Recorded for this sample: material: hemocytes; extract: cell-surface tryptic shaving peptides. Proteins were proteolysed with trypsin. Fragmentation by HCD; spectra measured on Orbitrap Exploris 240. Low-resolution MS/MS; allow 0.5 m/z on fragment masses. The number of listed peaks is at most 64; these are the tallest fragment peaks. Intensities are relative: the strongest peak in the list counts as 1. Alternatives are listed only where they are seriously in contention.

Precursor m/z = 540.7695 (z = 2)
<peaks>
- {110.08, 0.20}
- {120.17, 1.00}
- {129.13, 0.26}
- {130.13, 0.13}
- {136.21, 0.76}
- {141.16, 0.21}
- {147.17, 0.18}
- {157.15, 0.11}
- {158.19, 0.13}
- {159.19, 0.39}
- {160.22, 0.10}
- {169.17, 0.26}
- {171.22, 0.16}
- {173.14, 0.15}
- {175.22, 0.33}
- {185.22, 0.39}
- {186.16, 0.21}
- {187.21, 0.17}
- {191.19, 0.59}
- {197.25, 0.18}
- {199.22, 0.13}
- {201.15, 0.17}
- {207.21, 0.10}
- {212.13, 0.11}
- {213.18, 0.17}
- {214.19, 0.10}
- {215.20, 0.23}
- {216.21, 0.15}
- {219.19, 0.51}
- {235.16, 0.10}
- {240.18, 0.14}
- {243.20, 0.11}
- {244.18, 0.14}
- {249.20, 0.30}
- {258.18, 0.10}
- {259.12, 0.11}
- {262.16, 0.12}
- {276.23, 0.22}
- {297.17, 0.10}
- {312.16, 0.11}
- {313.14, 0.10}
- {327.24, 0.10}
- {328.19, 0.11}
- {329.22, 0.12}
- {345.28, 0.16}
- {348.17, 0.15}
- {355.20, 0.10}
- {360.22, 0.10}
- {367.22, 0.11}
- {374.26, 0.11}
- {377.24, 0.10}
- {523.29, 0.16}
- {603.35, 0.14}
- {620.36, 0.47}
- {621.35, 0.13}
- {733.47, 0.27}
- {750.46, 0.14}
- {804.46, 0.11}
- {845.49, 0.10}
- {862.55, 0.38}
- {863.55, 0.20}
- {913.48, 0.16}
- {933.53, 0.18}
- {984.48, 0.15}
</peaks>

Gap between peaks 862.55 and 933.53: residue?
It works out to 70.98, which fits alanine (A) (residue mass 71.04).

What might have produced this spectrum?
FAEISQETR
Reliability: almost certain, 99%

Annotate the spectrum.
y1+ at 175.22, y2+ at 276.23, y5+ at 620.36, y6+ at 733.47, y6++ at 367.22, y7+ at 862.55, y8+ at 933.53, b2+ at 219.19, b3+ at 348.17, y1-H2O+ at 157.15, y1-NH3+ at 158.19, y5-NH3+ at 603.35, y7-NH3+ at 845.49, b2-H2O+ at 201.15, a2+ at 191.19, y2-H2O+ or y4-H2O++ at 258.18, y5+ isotope at 621.35, y7+ isotope at 863.55

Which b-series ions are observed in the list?
b2 and b3.

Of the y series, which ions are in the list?
y1, y2, y5, y6, y7 and y8.

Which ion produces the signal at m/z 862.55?
The peak at m/z 862.55 is the ion y7+, which here means the last 7 residues (EISQETR), charge 1+.